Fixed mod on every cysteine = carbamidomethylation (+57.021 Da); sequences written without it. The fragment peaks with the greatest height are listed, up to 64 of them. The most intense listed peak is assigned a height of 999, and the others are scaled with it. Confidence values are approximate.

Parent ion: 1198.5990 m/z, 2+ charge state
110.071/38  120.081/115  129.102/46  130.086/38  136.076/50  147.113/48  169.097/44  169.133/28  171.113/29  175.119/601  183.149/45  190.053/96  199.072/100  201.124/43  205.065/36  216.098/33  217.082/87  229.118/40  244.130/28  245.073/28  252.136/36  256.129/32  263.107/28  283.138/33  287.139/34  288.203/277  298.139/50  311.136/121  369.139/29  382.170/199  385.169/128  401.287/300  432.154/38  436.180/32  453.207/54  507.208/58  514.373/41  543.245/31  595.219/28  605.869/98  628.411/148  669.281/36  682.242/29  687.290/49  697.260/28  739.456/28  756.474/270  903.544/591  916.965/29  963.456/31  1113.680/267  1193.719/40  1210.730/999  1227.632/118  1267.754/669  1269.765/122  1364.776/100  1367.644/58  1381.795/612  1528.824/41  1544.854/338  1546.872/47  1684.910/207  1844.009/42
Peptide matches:
1. ESVSSGTGM[Oxidation]YNGPPIFQNLLLR	99%
PTMs: oxidation on M9 | Formula: C105H166N28O34S | Theoretical neutral mass: 2395.1842 Da | Error: -0.3 ppm | Matched intensity: 76% | Cleavages seen: 13 of 21 | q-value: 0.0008 | Observed mass: 2395.183 Da | Order not fixed by the main ion series: E1-S2, V3-M9, P14-I15
Peak identities: immonium F (120.081), immonium Y (136.076), y1 (175.119), b2-H2O (199.072), internal-GM[Oxidation] (205.065), internal-GTG (216.098), b2 (217.082), internal-GPP (252.136), y2 (288.203), b3-H2O (298.139), b4-H2O (385.169), y3 (401.287), y4 (514.373), y5 (628.411), b8-H2O (687.290), y6 (756.474), y7 (903.544), y16-NH3²⁺ (916.965), y9 (1113.680), y10 (1210.730), y11 (1267.754), y12-NH3 (1364.776), y12 (1381.795), y13 (1544.854), y15-CH4SO (1684.910)

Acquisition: Species listed for the study: Spodoptera frugiperda and Trichoplusia ni. Conditions of this sample: strain: Sf21; material: cells; extract: tryptic peptides, high pH reversed-phase prefractionated; method: MaxQuant Andromeda peak list, HCD FTMS. Enzyme used for proteolysis: trypsin. Fragment m/z values are singly charged equivalents where a charge could be assigned, and as recorded otherwise.